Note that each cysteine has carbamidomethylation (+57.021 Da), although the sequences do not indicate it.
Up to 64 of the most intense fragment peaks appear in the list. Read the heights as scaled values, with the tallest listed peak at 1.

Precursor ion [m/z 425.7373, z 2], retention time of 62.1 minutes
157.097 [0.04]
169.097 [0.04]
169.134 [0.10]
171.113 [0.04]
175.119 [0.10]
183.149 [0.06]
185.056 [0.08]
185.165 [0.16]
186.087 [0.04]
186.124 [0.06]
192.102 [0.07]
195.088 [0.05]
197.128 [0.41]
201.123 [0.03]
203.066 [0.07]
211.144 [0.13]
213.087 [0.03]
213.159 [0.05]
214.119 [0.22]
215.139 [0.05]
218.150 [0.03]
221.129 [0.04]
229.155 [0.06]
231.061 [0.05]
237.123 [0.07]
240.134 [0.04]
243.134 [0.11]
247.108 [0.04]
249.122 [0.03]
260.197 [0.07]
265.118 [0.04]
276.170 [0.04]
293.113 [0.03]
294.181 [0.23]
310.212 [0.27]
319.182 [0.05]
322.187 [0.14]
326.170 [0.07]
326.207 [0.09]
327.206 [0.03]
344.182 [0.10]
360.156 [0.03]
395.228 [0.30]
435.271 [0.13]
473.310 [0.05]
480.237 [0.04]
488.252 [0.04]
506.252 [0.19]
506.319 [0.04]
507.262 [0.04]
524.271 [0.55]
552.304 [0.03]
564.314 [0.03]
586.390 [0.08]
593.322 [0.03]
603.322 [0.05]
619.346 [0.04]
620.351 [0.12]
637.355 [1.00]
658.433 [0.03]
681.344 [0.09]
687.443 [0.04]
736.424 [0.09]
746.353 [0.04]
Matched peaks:
294.181,y2
395.228,y3
524.271,y4
637.355,y5
319.182,y5++
736.424,y6
214.119,b3
327.206,b4
276.170,y2-H2O
619.346,y5-H2O
186.124,a3
157.097,int GV
185.165,int VI-CO
213.159,int VI
215.139,int IE-CO
221.129,int TF-CO
243.134,int IE
249.122,int TF
326.170,int IET-H2O
344.182,int IET
Call: GGVIETFK
P(correct): 99%
PTMs: none; Precursor error: +0.5 ppm; Share of listed intensity explained: 50%; Bonds covered: 5 of 7; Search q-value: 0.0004; Measured neutral mass: 849.460 Da; Residues the ladder does not order: F7-K8

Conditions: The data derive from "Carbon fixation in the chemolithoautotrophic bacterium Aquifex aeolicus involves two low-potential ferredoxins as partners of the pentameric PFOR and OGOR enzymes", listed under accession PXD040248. Derived from Aquifex aeolicus. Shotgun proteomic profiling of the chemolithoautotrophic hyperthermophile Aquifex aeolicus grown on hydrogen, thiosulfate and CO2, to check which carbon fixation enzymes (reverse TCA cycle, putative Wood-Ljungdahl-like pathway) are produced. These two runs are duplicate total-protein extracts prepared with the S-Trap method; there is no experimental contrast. Experimental condition: strain: VF5; material: cells; medium: SME mineral medium with thiosulfate under H2/CO2; time: late exponential phase; extract: total protein extract (5% SDS), S-Trap digestion. The sample was digested using trypsin. Instrument: Q Exactive, HCD.